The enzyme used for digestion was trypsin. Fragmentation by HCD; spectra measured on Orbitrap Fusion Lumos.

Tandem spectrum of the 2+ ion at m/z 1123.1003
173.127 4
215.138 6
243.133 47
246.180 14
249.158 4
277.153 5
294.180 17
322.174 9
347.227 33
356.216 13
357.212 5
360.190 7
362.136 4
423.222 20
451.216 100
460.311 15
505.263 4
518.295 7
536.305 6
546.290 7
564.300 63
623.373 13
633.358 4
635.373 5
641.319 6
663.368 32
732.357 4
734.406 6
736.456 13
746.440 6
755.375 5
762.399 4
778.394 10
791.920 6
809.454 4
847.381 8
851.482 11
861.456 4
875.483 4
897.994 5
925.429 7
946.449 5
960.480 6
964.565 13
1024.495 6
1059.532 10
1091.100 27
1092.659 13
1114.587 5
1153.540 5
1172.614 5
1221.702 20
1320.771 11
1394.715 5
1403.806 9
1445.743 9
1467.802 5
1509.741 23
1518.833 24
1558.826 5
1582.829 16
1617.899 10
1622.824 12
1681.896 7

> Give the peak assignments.
246.18 is y2 +VK | 347.23 is y3 +T | 460.31 is y4 +I | 623.37 is y5 +Y | 736.46 is y6 +L | 851.48 is y7 +D | 964.57 is y8 +L | 1092.66 is y9 +K | 1221.70 is y10 +E | 1320.77 is y11 +V | 1467.80 is y12 +M[+15.9949] | 734.41 is y12²⁺ | 1582.83 is y13 +D | 791.92 is y13²⁺ | 1681.90 is y14 +V | 897.99 is y15²⁺ +L | 322.17 is b3 +[-17.0265]-QPL | 451.22 is b4 +E | 564.30 is b5 +L | 663.37 is b6 +V | 778.39 is b7 +D | 925.43 is b8 +M[+15.9949] | 1024.50 is b9 +V | 1153.54 is b10 +E | 641.32 is b11²⁺ +K | 1394.72 is b12 +L | 1509.74 is b13 +D | 755.38 is b13²⁺ | 1622.82 is b14 +L | 1403.81 is y12-CH4SO | 1518.83 is y13-CH4SO | 1617.90 is y14-CH4SO | 546.29 is b5-H2O | 1445.74 is b13-CH4SO | 1558.83 is b14-CH4SO | 294.18 is a3 | 423.22 is a4 | 536.31 is a5 | 635.37 is a6 | 1091.10 is parent-CH4SO²⁺ | 1114.59 is parent-NH3²⁺ | 215.14 is int(IT) | 243.13 is int(LE) | 249.16 is int(LY-CO) | 277.15 is int(LY) | 356.22 is int(LEL) | 357.21 is int(VEK) | 362.14 is int(VDM[+15.9949]) | 505.26 is int(LDLY)

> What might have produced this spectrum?
[-17.0265]-QPLELVDM[+15.9949]VEKLDLYITVK 0.99

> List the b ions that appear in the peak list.
b3, b4, b5, b6, b7, b8, b9, b10, b11, b12, b13 and b14.

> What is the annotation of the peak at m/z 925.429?
Ion b8 is the peak at m/z 925.429: the first 8 residues (QPLELVDM), charge 1+.

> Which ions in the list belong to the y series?
y2, y3, y4, y5, y6, y7, y8, y9, y10, y11, y12, y13, y14 and y15.